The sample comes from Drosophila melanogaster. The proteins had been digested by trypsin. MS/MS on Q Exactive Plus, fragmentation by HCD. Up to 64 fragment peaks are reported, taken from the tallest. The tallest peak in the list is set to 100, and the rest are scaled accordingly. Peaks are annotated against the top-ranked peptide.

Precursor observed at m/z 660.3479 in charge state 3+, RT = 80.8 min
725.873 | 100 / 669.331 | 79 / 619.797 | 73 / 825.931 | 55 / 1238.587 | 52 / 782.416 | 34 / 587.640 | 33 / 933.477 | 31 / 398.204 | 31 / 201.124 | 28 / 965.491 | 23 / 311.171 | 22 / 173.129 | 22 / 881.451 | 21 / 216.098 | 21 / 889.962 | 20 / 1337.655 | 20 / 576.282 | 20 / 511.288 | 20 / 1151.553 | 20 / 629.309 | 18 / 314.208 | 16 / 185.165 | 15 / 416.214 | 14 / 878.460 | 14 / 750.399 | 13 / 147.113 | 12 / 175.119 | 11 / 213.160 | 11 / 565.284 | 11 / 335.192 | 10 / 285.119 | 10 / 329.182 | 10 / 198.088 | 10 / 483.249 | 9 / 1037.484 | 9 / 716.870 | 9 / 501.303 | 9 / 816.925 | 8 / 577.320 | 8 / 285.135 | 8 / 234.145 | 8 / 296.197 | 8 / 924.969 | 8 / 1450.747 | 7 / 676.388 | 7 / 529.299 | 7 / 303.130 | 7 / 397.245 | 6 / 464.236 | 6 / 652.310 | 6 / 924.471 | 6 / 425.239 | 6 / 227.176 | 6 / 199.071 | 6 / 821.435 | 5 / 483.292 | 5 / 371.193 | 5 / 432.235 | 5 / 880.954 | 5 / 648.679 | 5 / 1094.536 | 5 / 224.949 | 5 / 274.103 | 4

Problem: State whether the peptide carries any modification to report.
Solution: The answer is no.

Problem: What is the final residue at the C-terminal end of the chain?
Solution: K = lysine.

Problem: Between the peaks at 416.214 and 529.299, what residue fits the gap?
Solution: The separation is 113.085, consistent with leucine or isoleucine (L/I) at residue mass 113.084.

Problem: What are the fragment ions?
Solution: 725.873 = y15^2, 669.331 = y14^2, 619.797 = y13^2, 825.931 = y17^2, 1238.587 = y13, 782.416 = y16^2, 933.477 = y19^2, 398.204 = b4-H2O, 201.124 = b2, 965.491 = y10, 311.171 = b3-H2O, 173.129 = a2, 881.451 = y18-NH3^2, 216.098 = internal SQ, 889.962 = y18^2, 1337.655 = y14, 576.282 = y12^2, 511.288 = b5-H2O, 1151.553 = y12, 314.208 = internal SII, 185.165 = internal IV-CO, 416.214 = b4, 878.460 = y9, 750.399 = y7, 147.113 = y1, 213.160 = internal IV, 565.284 = y5, 335.192 = y3, 285.119 = internal SQS-H2O, 329.182 = b3, 198.088 = internal SQ-H2O, 483.249 = y10^2, 716.870 = y15-H2O^2, 501.303 = a5, 816.925 = y17-H2O^2, 296.197 = internal SII-H2O, 924.969 = y19-NH3^2, 1450.747 = y15, 529.299 = b5, 303.130 = internal SQS, 464.236 = y4, 924.471 = y19-H2O^2, 227.176 = internal II, 821.435 = y8, 880.954 = y18-H2O^2, 1094.536 = y11, 274.103 = internal SGE

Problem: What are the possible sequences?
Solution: LSQSIIVSGESGAGKTESTK
Probability: 99%

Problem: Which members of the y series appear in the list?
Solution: y1, y3, y4, y5, y7, y8, y9, y10, y11, y12, y13, y14, y15, y16, y17, y18 and y19.

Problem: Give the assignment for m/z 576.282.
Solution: You are looking at y12^2 at m/z 576.282, which corresponds to the last 12 residues (GESGAGKTESTK), charge 2+.